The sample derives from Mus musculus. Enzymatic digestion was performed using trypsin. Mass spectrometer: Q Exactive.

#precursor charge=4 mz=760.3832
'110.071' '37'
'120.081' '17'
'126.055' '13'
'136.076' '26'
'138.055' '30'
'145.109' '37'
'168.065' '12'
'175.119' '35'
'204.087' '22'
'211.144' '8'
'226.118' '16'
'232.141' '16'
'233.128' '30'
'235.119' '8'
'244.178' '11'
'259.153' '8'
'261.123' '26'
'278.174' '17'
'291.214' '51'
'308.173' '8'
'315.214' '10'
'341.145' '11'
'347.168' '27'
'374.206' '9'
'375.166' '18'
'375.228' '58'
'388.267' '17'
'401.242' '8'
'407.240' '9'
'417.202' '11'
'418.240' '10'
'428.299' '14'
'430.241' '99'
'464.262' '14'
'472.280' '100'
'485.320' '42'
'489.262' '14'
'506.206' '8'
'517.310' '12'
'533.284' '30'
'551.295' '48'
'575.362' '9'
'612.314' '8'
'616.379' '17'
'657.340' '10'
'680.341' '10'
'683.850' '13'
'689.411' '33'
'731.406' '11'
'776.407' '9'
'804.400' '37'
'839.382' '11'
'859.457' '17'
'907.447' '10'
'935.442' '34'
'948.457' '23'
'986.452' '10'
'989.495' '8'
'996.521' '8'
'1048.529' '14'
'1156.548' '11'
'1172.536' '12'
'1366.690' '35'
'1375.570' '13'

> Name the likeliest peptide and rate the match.
(+144.10)-VYGSPQDGIPYLTHPLC(+57.02)HQDVVSVGR (very strong)

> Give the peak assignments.
y1 +R 175.119; y2 +G 232.141; y4 +SV 418.240; y5 +V 517.310; y6 +V 616.379; y7 +D 731.406; y8 +Q 859.457; y8(2+) 430.241; y9 +H 996.521; y10 +C(+57.02) 1156.548; y12 +PL 1366.690; y12(2+) 683.850; y17(2+) 989.495; b1 +(+144.10)-V 244.178; b2 +Y 407.240; b3 +G 464.262; b4 +S 551.295; b6 +PQ 776.407; b8 +DG 948.457; b4-18 533.284; internal-PQD 341.145; internal-IPY 374.206; internal-PYLTH 612.314; imm. H 110.071; imm. Y 136.076; whole tag 145.109

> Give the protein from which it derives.
Probable thioesterase PNKD (Pnkd, Q69ZP3), residues 193 to 218.